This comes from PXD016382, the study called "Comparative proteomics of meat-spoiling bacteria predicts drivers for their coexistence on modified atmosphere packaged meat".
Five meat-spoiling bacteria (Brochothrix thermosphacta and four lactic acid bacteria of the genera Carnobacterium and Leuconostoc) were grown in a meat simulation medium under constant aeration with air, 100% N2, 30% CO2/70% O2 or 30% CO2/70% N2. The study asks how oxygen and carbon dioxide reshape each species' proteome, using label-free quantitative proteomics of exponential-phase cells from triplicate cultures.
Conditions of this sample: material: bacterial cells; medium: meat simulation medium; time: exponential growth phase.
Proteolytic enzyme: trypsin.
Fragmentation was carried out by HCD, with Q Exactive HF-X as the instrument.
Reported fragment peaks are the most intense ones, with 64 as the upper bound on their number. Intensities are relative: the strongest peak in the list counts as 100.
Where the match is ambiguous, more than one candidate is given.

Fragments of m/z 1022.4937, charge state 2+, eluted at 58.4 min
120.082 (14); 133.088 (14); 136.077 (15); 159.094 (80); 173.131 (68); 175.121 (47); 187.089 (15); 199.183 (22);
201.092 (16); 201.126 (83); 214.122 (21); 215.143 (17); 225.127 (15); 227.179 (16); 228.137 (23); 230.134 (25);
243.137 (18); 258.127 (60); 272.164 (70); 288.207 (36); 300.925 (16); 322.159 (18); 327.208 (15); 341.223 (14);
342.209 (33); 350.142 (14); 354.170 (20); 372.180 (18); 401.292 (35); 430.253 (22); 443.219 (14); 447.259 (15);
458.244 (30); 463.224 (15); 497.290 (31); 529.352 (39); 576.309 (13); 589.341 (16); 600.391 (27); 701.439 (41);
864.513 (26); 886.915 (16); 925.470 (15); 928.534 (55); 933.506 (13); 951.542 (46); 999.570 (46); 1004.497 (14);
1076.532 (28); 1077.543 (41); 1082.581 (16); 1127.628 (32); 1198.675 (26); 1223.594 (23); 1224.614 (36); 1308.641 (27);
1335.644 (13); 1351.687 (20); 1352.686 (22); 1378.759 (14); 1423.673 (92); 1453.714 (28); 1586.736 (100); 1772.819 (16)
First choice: TVAWYDN[Ammonia-loss]EMSYTAQLIR [75%] / none of these [25%]
Marked peaks: 175.12: y1, 288.21: y2, 401.29: y3, 529.35: y4, 600.39: y5, 701.44: y6, 864.51: y7, 951.54: y8, 1082.58: y9, 1308.64: y11, 1423.67: y12, 1586.74: y13, 1772.82: y14, 886.92: y14++, 201.13: b2, 272.16: b3, 458.24: b4, 173.13: a2, 430.25: a4, 199.18: int(LI-CO), 227.18: int(LI), 230.13: int(AW-CO), 258.13: int(AW), 136.08: imm(Y), 159.09: imm(W)